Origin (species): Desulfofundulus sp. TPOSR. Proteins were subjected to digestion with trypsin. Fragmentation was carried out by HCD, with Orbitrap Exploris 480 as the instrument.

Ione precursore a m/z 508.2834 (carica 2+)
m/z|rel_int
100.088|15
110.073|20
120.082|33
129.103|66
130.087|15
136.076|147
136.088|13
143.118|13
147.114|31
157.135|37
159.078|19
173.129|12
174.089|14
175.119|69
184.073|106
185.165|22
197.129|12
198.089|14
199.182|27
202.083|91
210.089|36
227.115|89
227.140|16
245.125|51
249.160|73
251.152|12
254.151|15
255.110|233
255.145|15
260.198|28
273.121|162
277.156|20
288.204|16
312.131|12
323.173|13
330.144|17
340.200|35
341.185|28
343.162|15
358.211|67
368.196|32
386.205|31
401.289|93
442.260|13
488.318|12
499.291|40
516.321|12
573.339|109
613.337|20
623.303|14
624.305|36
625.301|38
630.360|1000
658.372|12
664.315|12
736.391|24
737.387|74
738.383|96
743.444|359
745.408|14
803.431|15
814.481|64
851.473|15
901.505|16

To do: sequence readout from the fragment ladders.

The 2+ precursor ion, m/z 508.2834, has neutral mass 1014.552 Da.

The y ladder begins at 19.018 (water plus a proton) and is read from the C-terminus:
y1 175.119: +156.101 = R
y2 288.204: +113.085 = L/I
y3 401.289: +113.085 = L/I
y4 516.321: +115.032 = D
y5 573.339: +57.018 = G
y6 630.360: +57.021 = G
y7 743.444: +113.084 = L/I
y8 814.481: +71.037 = A
Last y ion to whole peptide (MH+): 201.08 = a gap consistent with N + S

b ladder (N-terminus first), start = proton (1.007):
b? 202.083: +201.076 = a gap consistent with N + S
b? 273.121: +71.038 = A
b? 386.205: +113.084 = L/I

Result: (201.076 Da)ALGGDLLR, incomplete where a mass is shown. L stands for leucine or isoleucine, which have the same mass.

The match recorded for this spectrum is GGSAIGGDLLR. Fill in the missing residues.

Gap 201.076 -> GGS (201.075)
Calculated mass 1014.546 Da; observed 1014.552 Da.

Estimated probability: 99%
Identified fragments:
m/z 630.360: y6
m/z 743.444: y7
m/z 255.110: b4-H2O
m/z 273.121: b4
m/z 573.339: y5
m/z 184.073: b3-H2O
m/z 401.289: y3
m/z 202.083: b3
m/z 175.119: y1
m/z 358.211: a5
m/z 814.481: y8
m/z 245.125: a4
m/z 499.291: y4-NH3
m/z 368.196: b5-H2O
m/z 386.205: b5
m/z 613.337: y6-NH3
m/z 159.078: int. SA
m/z 288.204: y2
m/z 343.162: int. IGGD
m/z 174.089: a3
m/z 442.260: y9-H2O(2+)
m/z 516.321: y4